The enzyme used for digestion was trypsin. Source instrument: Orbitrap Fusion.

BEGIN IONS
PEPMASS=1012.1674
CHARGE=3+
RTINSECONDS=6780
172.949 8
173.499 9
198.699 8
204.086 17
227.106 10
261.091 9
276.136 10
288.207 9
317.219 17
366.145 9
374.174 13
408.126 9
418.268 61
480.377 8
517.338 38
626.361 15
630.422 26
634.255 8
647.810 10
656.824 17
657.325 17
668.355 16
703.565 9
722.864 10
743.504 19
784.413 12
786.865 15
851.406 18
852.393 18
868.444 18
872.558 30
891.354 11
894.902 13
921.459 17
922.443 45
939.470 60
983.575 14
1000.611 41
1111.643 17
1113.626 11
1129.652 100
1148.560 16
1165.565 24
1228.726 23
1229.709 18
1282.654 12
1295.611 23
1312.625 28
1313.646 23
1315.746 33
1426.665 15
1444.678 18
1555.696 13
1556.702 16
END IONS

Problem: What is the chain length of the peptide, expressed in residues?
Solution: Residue count: 27.

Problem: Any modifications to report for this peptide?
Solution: Yes (oxidation on M15).

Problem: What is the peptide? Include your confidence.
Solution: QFAAIHAEAPEFMEM[Oxidation]SVEQEILVTGIK
ID confidence: 95%

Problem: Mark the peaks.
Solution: internal PE at 227.106; internal ME at 261.091; b2 at 276.136; y3 at 317.219; internal PEF at 374.174; internal MEM[Oxidation] at 408.126; y4 at 418.268; y5 at 517.338; y6 at 630.422; internal PEFME at 634.255; b12-H2O++ at 647.810; b12++ at 656.824; b12++ isotope at 657.325; b6 at 668.355; y7 at 743.504; b14++ at 786.865; b8-NH3 at 851.406; b8 at 868.444; y8 at 872.558; b16-H2O++ at 894.902; b9-H2O at 921.459; b9-NH3 at 922.443; b9 at 939.470; y9-NH3 at 983.575; y9 at 1000.611; y10-H2O at 1111.643; y10 at 1129.652; y20++ at 1148.560; b11 at 1165.565; y11 at 1228.726; b12-NH3 at 1295.611; b12 at 1312.625; y12 at 1315.746; b13-NH3 at 1426.665; b26++ at 1444.678; b14-NH3 at 1555.696; b14-NH3 isotope at 1556.702